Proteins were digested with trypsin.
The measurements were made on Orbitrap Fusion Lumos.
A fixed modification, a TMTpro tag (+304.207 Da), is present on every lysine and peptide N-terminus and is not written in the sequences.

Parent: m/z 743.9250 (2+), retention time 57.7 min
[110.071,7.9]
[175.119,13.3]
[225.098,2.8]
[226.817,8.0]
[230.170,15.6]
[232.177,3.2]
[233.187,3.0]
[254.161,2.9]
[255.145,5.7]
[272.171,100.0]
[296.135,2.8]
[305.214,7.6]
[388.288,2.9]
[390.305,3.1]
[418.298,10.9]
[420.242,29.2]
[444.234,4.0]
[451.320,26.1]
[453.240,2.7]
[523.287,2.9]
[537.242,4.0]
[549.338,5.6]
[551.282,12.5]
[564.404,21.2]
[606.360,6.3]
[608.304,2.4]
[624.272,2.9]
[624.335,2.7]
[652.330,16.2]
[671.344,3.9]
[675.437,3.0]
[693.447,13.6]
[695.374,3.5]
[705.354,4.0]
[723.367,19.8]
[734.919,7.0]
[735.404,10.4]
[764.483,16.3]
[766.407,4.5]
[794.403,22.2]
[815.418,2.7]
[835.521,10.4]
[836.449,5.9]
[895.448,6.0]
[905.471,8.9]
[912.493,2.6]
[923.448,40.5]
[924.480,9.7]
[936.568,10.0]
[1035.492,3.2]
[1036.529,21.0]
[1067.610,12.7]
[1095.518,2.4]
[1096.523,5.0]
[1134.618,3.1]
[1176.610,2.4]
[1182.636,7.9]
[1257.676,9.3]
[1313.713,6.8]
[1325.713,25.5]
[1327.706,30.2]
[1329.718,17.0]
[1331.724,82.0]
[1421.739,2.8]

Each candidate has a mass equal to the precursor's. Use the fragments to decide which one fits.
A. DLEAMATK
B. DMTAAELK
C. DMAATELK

B - DMTAAELK. How many b and y ions does each candidate match? 4 for A, 14 for B and 10 for C.

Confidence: very high
Ions assigned: 451.320 y1; 564.404 y2; 693.447 y3; 764.483 y4; 835.521 y5; 936.568 y6; 1067.610 y7; 420.242 b1; 551.282 b2; 652.330 b3; 723.367 b4; 794.403 b5; 923.448 b6; 1036.529 b7; 675.437 y3-18; 705.354 b4-18; 523.287 a2; 624.335 a3; 695.374 a4; 766.407 a5; 895.448 a6; 734.919 prec-18^2; 305.214 whole tag
Probable co-eluting peptide: LMGETSPIAESHAVNDPR, charge 3, m/z 743.38; its peaks: 175.119 y1; 272.171 y2; 549.338 b2; 606.360 b3; 671.344 y6; 735.404 b4; 836.449 b5; 1095.518 y10